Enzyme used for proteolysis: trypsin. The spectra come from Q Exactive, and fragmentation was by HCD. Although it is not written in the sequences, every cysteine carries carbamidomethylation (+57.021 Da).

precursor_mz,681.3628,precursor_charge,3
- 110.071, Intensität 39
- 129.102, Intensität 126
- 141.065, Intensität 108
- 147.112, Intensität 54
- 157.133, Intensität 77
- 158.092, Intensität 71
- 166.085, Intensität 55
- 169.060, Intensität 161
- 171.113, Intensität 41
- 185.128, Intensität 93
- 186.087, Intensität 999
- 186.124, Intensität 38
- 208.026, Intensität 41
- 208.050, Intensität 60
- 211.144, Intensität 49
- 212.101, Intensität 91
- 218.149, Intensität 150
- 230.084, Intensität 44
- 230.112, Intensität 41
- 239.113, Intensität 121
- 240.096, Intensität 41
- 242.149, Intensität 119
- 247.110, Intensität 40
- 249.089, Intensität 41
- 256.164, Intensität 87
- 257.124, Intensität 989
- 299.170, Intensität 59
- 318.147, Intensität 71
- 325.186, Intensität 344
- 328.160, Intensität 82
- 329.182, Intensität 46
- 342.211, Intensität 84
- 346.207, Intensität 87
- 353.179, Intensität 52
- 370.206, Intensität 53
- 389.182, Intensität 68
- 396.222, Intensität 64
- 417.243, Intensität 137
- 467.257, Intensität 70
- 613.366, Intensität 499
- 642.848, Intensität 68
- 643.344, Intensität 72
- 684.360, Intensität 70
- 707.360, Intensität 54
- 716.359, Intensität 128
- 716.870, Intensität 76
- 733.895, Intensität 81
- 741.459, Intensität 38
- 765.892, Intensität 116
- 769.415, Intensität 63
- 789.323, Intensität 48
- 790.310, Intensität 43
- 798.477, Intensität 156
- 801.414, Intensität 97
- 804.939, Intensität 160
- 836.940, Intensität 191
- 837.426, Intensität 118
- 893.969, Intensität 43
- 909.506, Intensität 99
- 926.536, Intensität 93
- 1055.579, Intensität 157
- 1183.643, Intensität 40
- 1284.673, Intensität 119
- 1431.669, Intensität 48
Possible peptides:
1) ANAIAAVM[Oxidation]TQEQGKPVAQAK - near certain
Mods: oxidation on M8; Chemical formula: C86H148N26O29S; Error: +1.9 ppm; Matched intensity: 84%
Identified fragments: y1-H2O+ at 129.102, y1+ at 147.112, internal AI-CO at 157.133, a2+ at 158.092, b2-NH3+ at 169.060, internal AV at 171.113, internal AI at 185.128, b2+ at 186.087, internal GK at 186.124, internal TQ-H2O at 212.101, y2+ at 218.149, internal TQ at 230.112, b3-H2O+ at 239.113, b3-NH3+ at 240.096, internal AAV at 242.149, internal VM[Oxidation] at 247.110, internal M[Oxidation]T at 249.089, internal AIA at 256.164, b3+ at 257.124, internal NAI at 299.170, internal AVM[Oxidation] at 318.147, y3-NH3+ at 329.182, a4+ at 342.211, y3+ at 346.207, b4-NH3+ at 353.179, b4+ at 370.206, internal AAVM[Oxidation] at 389.182, internal PVAQ at 396.222, y4+ at 417.243, internal PVAQA at 467.257, y6+ at 613.366, y12++ at 642.848, y12++ isotope at 643.344, y13-CH4SO++ at 684.360, y13-H2O++ at 707.360, y13++ at 716.359, y14-CH4SO++ at 733.895, y7+ at 741.459, y14++ at 765.892, y15-CH4SO++ at 769.415, y8+ at 798.477, y15++ at 801.414, y16-CH4SO++ at 804.939, y16++ at 836.940, y9-NH3+ at 909.506, y9+ at 926.536, y10+ at 1055.579, y11+ at 1183.643, y12+ at 1284.673